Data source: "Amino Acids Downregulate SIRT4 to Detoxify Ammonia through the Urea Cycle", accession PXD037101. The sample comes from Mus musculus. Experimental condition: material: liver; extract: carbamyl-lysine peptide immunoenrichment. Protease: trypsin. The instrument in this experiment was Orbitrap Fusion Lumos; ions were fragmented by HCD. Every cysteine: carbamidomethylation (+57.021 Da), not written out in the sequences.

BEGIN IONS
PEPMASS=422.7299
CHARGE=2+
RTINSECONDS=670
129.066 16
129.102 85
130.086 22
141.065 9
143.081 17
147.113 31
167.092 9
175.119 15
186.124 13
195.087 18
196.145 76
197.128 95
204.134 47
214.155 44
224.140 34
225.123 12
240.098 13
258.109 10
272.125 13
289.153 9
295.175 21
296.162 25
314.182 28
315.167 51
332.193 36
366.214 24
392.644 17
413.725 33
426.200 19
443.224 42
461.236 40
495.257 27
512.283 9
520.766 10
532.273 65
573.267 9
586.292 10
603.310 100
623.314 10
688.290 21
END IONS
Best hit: QLAAEQGK
Confidence: confident
Modifications: none
Elemental formula: C35H61N11O13
Calculated monoisotopic mass: 843.4450 Da
Error: +0.3 ppm
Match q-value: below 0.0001
Source protein: Electron transfer flavoprotein-ubiquinone oxidoreductase, mitochondrial (Etfdh, Q921G7)
Position in protein: 88-95
Organism: Mus musculus
Measured neutral mass: 843.445 Da
What each peak is: 603.31 is y6; 129.10 is y1-H2O; 532.27 is y5; 315.17 is y3-NH3; 204.13 is y2; 214.16 is a2; 443.22 is y4-H2O; 461.24 is y4; 332.19 is y3; 224.14 is b2-H2O; 413.73 is precursor-H2O++; 147.11 is y1; 314.18 is y3-H2O; 495.26 is b5-H2O; 296.16 is b3-NH3; 366.21 is b4-H2O; 130.09 is y1-NH3; 295.18 is b3-H2O; 143.08 is int AA; 240.10 is int EQ-H2O; 186.12 is y2-H2O; 272.13 is int AAE; 225.12 is b2-NH3; 258.11 is int EQ; 623.31 is b6-H2O